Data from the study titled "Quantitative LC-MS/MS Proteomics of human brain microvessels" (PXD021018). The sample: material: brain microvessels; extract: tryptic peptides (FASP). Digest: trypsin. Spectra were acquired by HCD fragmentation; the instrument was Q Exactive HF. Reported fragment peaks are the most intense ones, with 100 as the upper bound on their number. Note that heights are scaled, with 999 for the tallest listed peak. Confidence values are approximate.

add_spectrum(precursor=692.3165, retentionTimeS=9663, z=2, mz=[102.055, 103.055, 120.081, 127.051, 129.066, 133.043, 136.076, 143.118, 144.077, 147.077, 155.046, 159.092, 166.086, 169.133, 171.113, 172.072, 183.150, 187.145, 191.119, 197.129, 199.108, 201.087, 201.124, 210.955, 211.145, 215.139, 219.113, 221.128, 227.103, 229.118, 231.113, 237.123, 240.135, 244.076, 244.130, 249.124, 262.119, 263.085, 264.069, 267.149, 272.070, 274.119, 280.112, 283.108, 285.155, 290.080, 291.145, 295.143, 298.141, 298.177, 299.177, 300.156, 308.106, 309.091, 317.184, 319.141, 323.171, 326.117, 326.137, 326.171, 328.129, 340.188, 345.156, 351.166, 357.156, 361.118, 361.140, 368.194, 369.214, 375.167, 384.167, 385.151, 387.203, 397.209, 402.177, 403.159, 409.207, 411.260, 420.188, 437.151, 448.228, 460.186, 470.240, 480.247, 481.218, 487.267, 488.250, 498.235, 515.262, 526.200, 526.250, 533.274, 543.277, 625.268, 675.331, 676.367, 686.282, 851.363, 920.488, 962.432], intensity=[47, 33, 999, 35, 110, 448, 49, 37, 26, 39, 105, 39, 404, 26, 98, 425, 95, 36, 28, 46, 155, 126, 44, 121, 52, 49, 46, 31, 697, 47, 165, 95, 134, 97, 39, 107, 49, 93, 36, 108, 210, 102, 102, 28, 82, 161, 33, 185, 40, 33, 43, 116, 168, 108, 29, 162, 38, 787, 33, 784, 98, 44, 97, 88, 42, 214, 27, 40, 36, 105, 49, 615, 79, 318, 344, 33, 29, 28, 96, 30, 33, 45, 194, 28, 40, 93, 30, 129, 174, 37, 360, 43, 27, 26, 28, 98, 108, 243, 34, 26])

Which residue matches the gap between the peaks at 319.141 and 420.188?
Between the peaks lies a gap of 101.047, matching threonine (T), for which the residue mass is 101.048.

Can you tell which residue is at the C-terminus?
Phenylalanine, i.e. F.

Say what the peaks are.
m/z 102.055: imm. E
m/z 120.081: imm. F
m/z 133.043: imm. C(cam)
m/z 144.077: a2
m/z 155.046: b2-NH3
m/z 166.086: y1
m/z 172.072: b2
m/z 291.145: a3
m/z 300.156: EVA internal
m/z 308.106: y2-H2O
m/z 319.141: b3
m/z 326.117: y2
m/z 326.171: PEV internal
m/z 340.188: LPE internal
m/z 361.118: AEC(cam) internal
m/z 397.209: PEVA internal
m/z 402.177: b4-H2O
m/z 403.159: b4-NH3
m/z 420.188: b4
m/z 437.151: y3-H2O
m/z 460.186: VAEC(cam) internal
m/z 515.262: b5-H2O
m/z 526.200: y4
m/z 526.250: PEVAE internal
m/z 533.274: b5
m/z 625.268: y5
m/z 686.282: PEVAEC(cam) internal
m/z 851.363: y7

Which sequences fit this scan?
GNFTLPEVAEC(cam)F (0.99)

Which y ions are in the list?
y1, y2, y4, y5 and y7.

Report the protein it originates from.
Heterogeneous nuclear ribonucleoprotein U (HNRNPU, Q00839), residues 638 to 649.